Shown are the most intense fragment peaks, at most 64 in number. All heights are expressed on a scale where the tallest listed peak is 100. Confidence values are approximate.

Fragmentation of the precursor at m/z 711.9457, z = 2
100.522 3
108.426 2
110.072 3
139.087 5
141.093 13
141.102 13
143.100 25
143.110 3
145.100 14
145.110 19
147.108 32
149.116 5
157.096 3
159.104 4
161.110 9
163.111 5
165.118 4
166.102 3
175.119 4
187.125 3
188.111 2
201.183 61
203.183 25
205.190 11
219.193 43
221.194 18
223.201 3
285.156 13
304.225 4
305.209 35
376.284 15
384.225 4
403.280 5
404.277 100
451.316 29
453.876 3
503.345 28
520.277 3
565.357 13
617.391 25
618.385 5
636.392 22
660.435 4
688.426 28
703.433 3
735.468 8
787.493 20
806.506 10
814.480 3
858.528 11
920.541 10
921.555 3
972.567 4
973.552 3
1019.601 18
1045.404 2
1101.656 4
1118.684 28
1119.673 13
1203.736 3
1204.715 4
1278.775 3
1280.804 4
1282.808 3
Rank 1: [+304.2054]-VVNAVANK[+304.2054] [99%]
Mods: an iTRAQ 8-plex tag on the N-terminus and an iTRAQ 8-plex tag on K8
Theoretical neutral mass: 1421.8816 Da
Intensity explained: 49%
Bonds covered: 7 of 7
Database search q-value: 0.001
From protein: Mitochondrial-processing peptidase subunit beta (PCOR1329_LOCUS14155, A0ABN9T019)
Residues: 313-320
Observed mass: 1421.877 Da
Stretches of unproven order: none
Marked peaks: 285.156 int(VNA), 305.209 intact tag, 376.284 a1, 384.225 int(VNAV), 404.277 b1, 451.316 y1, 503.345 b2, 565.357 y2, 617.391 b3, 618.385 y3-H2O, 636.392 y3, 688.426 b4, 703.433 p-NH3++, 735.468 y4, 787.493 b5, 806.506 y5, 858.528 b6, 920.541 y6, 972.567 b7, 1019.601 y7

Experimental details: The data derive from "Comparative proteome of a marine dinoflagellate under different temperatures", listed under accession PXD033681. The sample comes from Prorocentrum donghaiense. The study asks how temperature changes the proteome of the marine dinoflagellate Prorocentrum donghaiense. Cultures were acclimated semi-continuously at 19, 22, 25 and 28 °C, and two biological replicates per temperature were combined in one iTRAQ 8-plex set that was fractionated before LC-MS/MS. The sample: material: cells; medium: K medium in filtered seawater (30 psu); itraq mix: 19, 22, 25 and 28 °C, two biological replicates each. The peptides come from proteins digested with trypsin. Instrument = Q Exactive; fragmentation = HCD.